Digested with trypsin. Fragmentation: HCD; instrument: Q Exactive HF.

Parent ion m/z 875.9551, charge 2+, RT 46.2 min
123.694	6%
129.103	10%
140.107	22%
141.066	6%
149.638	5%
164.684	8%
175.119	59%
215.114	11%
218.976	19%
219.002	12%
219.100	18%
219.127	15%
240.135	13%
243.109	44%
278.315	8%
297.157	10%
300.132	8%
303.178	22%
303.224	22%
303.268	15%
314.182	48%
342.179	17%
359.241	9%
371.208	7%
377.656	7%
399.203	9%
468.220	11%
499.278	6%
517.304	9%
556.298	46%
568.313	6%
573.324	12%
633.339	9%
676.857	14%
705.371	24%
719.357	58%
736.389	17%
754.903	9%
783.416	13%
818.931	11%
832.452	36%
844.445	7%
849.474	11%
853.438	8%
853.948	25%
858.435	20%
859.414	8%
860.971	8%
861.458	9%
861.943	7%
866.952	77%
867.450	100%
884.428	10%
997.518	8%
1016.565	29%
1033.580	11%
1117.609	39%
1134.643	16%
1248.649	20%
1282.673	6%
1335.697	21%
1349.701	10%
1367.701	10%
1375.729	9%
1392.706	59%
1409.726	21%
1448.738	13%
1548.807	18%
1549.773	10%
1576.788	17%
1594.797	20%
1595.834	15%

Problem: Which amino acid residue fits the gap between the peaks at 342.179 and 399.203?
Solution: The peaks are 57.024 apart, matching glycine (G) with residue mass 57.021.

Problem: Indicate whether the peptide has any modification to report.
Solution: Yes, this peptide has propionylation on K10.

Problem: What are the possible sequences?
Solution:
1. GGAGVGSMTK[Propionyl]IYGGRQR (prob. 0.90)

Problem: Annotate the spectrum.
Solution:
  175.119 y1
  303.178 y2
  573.324 y5
  736.389 y6
  849.474 y7
  1033.580 y8
  517.304 y8++
  1134.643 y9
  633.339 y10++
  676.857 y11++
  1409.726 y12
  705.371 y12++
  754.903 y13++
  783.416 y14++
  818.931 y15++
  243.109 b4
  342.179 b5
  399.203 b6
  1448.738 b15
  1576.788 b16
  499.278 y4-NH3
  556.298 y5-NH3
  719.357 y6-NH3
  832.452 y7-NH3
  1016.565 y8-NH3
  1117.609 y9-NH3
  1248.649 y10-NH3
  1335.697 y11-NH3
  1392.706 y12-NH3
  1548.807 y14-NH3
  468.220 b7-H2O
  884.428 b10-H2O
  997.518 b11-H2O
  215.114 a4
  314.182 a5
  866.952 p-H2O++
  867.450 p-NH3++

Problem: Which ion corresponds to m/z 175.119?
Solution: At m/z 175.119: y1, corresponding to the last residue (R), charge 1+.